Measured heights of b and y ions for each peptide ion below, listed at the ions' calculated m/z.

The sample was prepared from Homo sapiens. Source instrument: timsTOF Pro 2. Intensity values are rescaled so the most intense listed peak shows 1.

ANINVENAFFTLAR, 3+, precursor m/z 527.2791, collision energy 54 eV
* [186.09]=0.48 b2
* [299.17]=0.60 b3
* [359.24]=0.42 y3
* [460.29]=0.80 y4
* [607.36]=1.00 y5
* [641.33]=0.70 b6
* [641.33]=0.25 y11^2+
* [754.42]=0.50 y6
* [755.37]=0.28 b7
* [825.46]=0.55 y7
* [939.50]=0.49 y8
* [1068.55]=0.17 y9
* [1281.66]=0.30 y11

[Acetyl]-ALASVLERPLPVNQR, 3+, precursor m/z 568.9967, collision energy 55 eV
* [175.12]=0.13 y1
* [227.14]=0.30 b2
* [298.18]=0.16 b3
* [303.18]=0.24 y2
* [307.17]=0.17 y5^2+
* [385.21]=0.19 b4
* [412.24]=0.12 y7^2+
* [417.22]=0.15 y3
* [484.28]=0.06 b5
* [490.28]=0.17 b9^2+
* [490.29]=0.14 y8^2+
* [516.29]=0.04 y4
* [554.81]=0.14 y9^2+
* [595.35]=0.09 b11^2+
* [611.36]=0.37 y10^2+
* [613.34]=0.25 y5
* [660.89]=0.21 y11^2+
* [701.91]=0.09 b13^2+
* [704.41]=1.00 y12^2+
* [726.40]=0.09 b7
* [726.43]=0.18 y6
* [739.93]=0.62 y13^2+
* [796.47]=0.16 y14^2+
* [823.48]=0.95 y7
* [882.50]=0.12 b8
* [1092.64]=0.06 b10
* [1189.69]=0.09 b11
* [1221.71]=0.09 y10
* [1402.81]=0.09 b13

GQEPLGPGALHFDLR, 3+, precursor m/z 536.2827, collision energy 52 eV
* [175.12]=0.19 y1
* [186.09]=0.22 b2
* [288.20]=1.00 y2
* [315.13]=0.46 b3
* [344.18]=0.16 y5^2+
* [400.72]=0.11 y6^2+
* [403.23]=0.20 y3
* [436.24]=0.21 y7^2+
* [464.75]=0.15 y8^2+
* [513.28]=0.59 y9^2+
* [541.79]=0.53 y10^2+
* [550.30]=0.23 y4
* [598.33]=0.12 y11^2+
* [687.36]=0.52 y5
* [736.36]=0.17 b8
* [800.44]=0.37 y6
* [871.48]=0.08 y7
* [928.50]=0.24 y8
* [1025.55]=0.19 y9
* [1082.57]=0.45 y10
* [1195.66]=0.21 y11

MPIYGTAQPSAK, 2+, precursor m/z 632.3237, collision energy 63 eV
* [229.10]=0.51 b2
* [305.18]=0.46 y3
* [342.18]=0.39 b3
* [402.23]=1.00 y4
* [530.29]=0.43 y5
* [601.33]=0.43 y6
* [734.35]=0.34 b7
* [759.40]=0.50 y8
* [922.46]=0.23 y9

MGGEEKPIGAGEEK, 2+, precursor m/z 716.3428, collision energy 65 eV
* [189.07]=0.07 b2
* [246.09]=0.29 b3
* [276.16]=0.12 y2
* [375.13]=0.22 b4
* [405.20]=0.05 y3
* [462.22]=0.19 y4
* [504.18]=0.18 b5
* [533.26]=0.05 y5
* [590.28]=0.70 y6
* [632.27]=0.28 b6
* [703.36]=0.13 y7
* [729.32]=0.05 b7
* [800.41]=1.00 y8
* [842.41]=0.11 b8
* [899.43]=0.06 b9
* [928.51]=0.28 y9
* [970.47]=0.05 b10
* [1027.49]=0.05 b11
* [1057.55]=0.08 y10
* [1156.53]=0.07 b12
* [1186.59]=0.06 y11
* [1243.62]=0.03 y12
* [1285.57]=0.08 b13
* [1300.64]=0.06 y13

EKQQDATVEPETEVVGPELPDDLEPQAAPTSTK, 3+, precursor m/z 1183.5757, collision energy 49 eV
* [147.11]=0.41 y1
* [248.16]=0.14 y2
* [335.19]=0.48 y3
* [386.20]=0.37 b3
* [436.24]=0.22 y4
* [450.74]=0.39 y9^2+
* [514.26]=0.41 b4
* [515.25]=0.53 b9^2+
* [515.26]=0.23 y10^2+
* [533.29]=1.00 y5
* [604.33]=0.36 y6
* [629.29]=0.32 b5
* [675.37]=0.24 y7
* [700.33]=0.43 b6
* [735.36]=0.41 y14^2+
* [743.34]=0.44 b13^2+
* [791.90]=0.25 y15^2+
* [801.37]=0.45 b7
* [803.43]=0.19 y8
* [856.42]=0.28 y16^2+
* [900.44]=0.30 b8
* [900.48]=0.65 y9
* [904.95]=0.25 y17^2+
* [919.44]=0.29 b17^2+
* [1029.48]=0.22 b9
* [1029.52]=0.29 y10
* [1040.51]=0.31 b19^2+
* [1126.54]=0.24 b10
* [1142.61]=0.05 y11
* [1255.58]=0.10 b11
* [1257.63]=0.18 y12
* [1356.63]=0.11 b12
* [1372.66]=0.31 y13
* [1469.71]=0.98 y14
* [1485.67]=0.28 b13
* [1582.80]=0.31 y15
* [1584.74]=0.05 b14
* [1607.77]=0.05 b30^2+
* [1683.81]=0.24 b15
* [1740.83]=0.25 b16
* [1808.89]=0.05 y17
* [1865.91]=0.16 y18
* [1964.98]=0.19 y19

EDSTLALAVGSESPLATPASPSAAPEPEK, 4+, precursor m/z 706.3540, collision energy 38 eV
* [147.11]=1.00 y1
* [187.11]=0.45 y3^2+
* [245.08]=0.59 b2
* [332.11]=0.53 b3
* [371.19]=0.46 y7^2+
* [546.24]=0.46 b5
* [801.40]=0.07 b8
* [825.42]=0.40 y17^2+
* [1083.53]=0.25 y11

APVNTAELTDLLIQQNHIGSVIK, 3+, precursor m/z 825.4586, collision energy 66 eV
* [260.20]=0.64 y2
* [268.17]=0.46 b3
* [377.23]=0.70 y7^2+
* [382.21]=0.28 b4
* [434.26]=0.58 y8^2+
* [446.30]=0.42 y4
* [483.26]=0.46 b5
* [503.32]=0.57 y5
* [554.29]=1.00 b6
* [616.40]=0.43 y6
* [618.86]=0.63 y11^2+
* [683.34]=0.58 b7
* [753.46]=0.30 y7
* [789.45]=0.51 y14^2+
* [796.42]=0.53 b8
* [839.98]=0.41 y15^2+
* [867.50]=0.46 y8
* [896.52]=0.85 y16^2+
* [961.04]=0.42 y17^2+
* [986.53]=0.70 b18^2+
* [995.56]=0.44 y9
* [996.56]=0.76 y18^2+
* [1012.49]=0.22 b10
* [1047.08]=0.69 y19^2+
* [1104.11]=0.36 y20^2+
* [1123.62]=0.43 y10
* [1125.58]=0.33 b11
* [1236.71]=0.47 y11
* [1238.66]=0.21 b12
* [1349.79]=0.27 y12
* [1577.90]=0.21 y14
* [1678.95]=0.35 y15
* [1792.03]=0.40 y16

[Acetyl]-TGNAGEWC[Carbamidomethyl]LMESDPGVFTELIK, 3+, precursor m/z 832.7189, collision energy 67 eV
* [315.13]=0.71 b3
* [373.28]=0.72 y3
* [386.17]=1.00 b4
* [603.37]=0.43 y5
* [733.37]=0.74 y13^2+
* [750.44]=0.80 y6
* [906.53]=0.18 y8
* [1091.51]=0.16 y19^2+
* [1205.64]=0.74 y11
* [1334.68]=0.31 y12
* [1465.72]=0.39 y13

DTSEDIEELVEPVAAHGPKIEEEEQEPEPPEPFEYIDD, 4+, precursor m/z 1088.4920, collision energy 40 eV
* [134.04]=0.46 y1
* [217.08]=0.43 b2
* [249.07]=0.71 y2
* [362.16]=0.40 y3
* [433.16]=0.50 b4
* [548.18]=0.75 b5
* [654.26]=0.08 y5
* [661.27]=0.39 b6
* [790.31]=0.44 b7
* [898.38]=0.46 y7
* [919.35]=0.31 b8
* [1027.43]=0.22 y8
* [1032.44]=0.15 b9
* [1131.51]=0.25 b10
* [1221.53]=0.55 y10
* [1259.60]=1.00 b23^2+
* [1308.58]=0.28 y22^2+
* [1447.63]=0.07 y12
* [1452.67]=0.38 b26^2+
* [1527.71]=0.34 b14
* [1565.71]=0.38 b28^2+
* [1610.73]=0.25 y28^2+
* [1727.29]=0.27 b31^2+
* [1735.80]=0.08 b16
* [1775.82]=0.22 b32^2+
* [1792.82]=0.24 b17

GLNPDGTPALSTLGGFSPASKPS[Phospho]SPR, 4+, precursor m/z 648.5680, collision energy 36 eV
* [171.11]=0.37 b2
* [175.12]=1.00 y1
* [382.21]=0.36 b4
* [655.30]=0.31 b7

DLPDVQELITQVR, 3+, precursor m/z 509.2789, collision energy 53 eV
* [175.12]=0.43 y1
* [252.15]=0.41 y4^2+
* [274.19]=0.43 y2
* [326.17]=0.50 b3
* [402.25]=0.37 y3
* [503.29]=1.00 y4
* [540.27]=0.73 b5
* [616.38]=0.86 y5
* [729.46]=0.25 y6
* [797.37]=0.16 b7
* [858.50]=0.44 y7
* [986.56]=0.31 y8
* [1085.63]=0.15 y9
* [1200.66]=0.46 y10